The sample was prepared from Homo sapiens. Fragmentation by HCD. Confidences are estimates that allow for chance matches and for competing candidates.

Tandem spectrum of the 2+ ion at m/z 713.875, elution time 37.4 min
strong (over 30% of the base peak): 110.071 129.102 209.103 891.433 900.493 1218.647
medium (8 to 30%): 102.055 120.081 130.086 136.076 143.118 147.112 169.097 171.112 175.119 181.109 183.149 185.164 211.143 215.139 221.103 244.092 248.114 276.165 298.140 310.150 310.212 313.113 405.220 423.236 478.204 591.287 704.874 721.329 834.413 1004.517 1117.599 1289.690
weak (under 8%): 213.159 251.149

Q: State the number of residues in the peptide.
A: It contains 13 residues.

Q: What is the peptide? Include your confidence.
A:
1) HATLLGLANMETR | 99%

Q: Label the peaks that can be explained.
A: 209.103 = b2 | 110.071 = H immonium | 891.433 = y8 | 1218.647 = y11 | 181.109 = a2 | 1004.517 = y9 | 175.119 = y1 | 276.165 = y2 | 143.118 = internal LG-CO | 310.150 = b3 | 1117.599 = y10 | 1289.690 = y12 | 423.236 = b4 | 102.055 = E immonium | 704.874 = p-H2O 2+ | 215.139 = internal TL | 834.413 = y7 | 171.112 = internal LG | 721.329 = y6 | 405.220 = b4-H2O

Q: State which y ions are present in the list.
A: y1, y2, y6, y7, y8, y9, y10, y11 and y12.

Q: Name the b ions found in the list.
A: b2, b3 and b4.

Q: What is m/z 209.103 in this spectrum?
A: m/z 209.103 is labelled b2, which refers to the first 2 residues (HA), charge 1+.

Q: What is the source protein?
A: Nuclear pore complex protein Nup133 (NUP133, Q8WUM0), residues 950 to 962.